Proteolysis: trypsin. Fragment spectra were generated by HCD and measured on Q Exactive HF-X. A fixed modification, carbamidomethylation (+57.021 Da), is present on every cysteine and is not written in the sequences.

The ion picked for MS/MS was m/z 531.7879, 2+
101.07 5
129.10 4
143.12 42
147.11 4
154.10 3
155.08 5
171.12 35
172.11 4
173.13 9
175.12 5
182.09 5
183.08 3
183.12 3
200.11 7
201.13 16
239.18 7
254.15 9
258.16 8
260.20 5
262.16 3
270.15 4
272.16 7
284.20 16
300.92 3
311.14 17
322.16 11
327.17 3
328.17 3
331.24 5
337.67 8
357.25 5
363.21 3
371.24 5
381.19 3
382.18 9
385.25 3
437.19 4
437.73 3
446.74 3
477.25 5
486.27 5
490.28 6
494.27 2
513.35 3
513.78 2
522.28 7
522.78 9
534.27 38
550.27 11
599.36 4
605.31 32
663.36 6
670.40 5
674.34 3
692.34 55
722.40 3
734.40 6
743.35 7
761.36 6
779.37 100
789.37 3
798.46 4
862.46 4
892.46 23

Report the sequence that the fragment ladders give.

With m/z 531.7879 and charge 2+, the precursor has a neutral mass of 1061.561 Da.

From the C-terminus, the y series, with water plus one proton (19.018) as its origin:
y1 175.12: +156.10 = R
y2 262.16: +87.04 = S
y3 363.21: +101.05 = T
y4 477.25: +114.04 = N
y5 534.27: +57.02 = G
y6 605.31: +71.04 = A
y7 692.34: +87.03 = S
y8 779.37: +87.03 = S
y9 892.46: +113.09 = L/I
MH+ - last y ion: 170.11 = a gap consistent with A + V, or G + L/I

The b ladder begins at 1.007 (a proton) and is read from the N-terminus:
b2 171.12: +170.11 = a gap consistent with A + V, or G + L/I
b3 284.20: +113.08 = L/I
b4 371.24: +87.04 = S

The steps fix [gap 170.11]LSSAGNTSR, where a mass stands for residues that they leave open. Mass does not tell L from I, so L stands for either.

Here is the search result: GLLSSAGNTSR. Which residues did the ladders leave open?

- GL: calculated 170.106, observed 170.11
Peptide mass: 1061.547 Da (calculated).

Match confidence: near certain, 99%
Annotation: y_1 at 175.12, y_2 at 262.16, y_3 at 363.21, y_4 at 477.25, y_5 at 534.27, y_6 at 605.31, y_7 at 692.34, y_8 at 779.37, y_9 at 892.46, y_9++ at 446.74, b_2 at 171.12, b_3 at 284.20, b_4 at 371.24, y_7-H2O at 674.34, y_7-H2O++ at 337.67, y_8-H2O at 761.36, y_8-H2O++ at 381.19, y_9-H2O++ at 437.73, y_10-H2O++ at 494.27, a_2 at 143.12, p-H2O++ at 522.78, internal-LS-CO at 173.13, internal-LS-H2O at 183.12, internal-LS at 201.13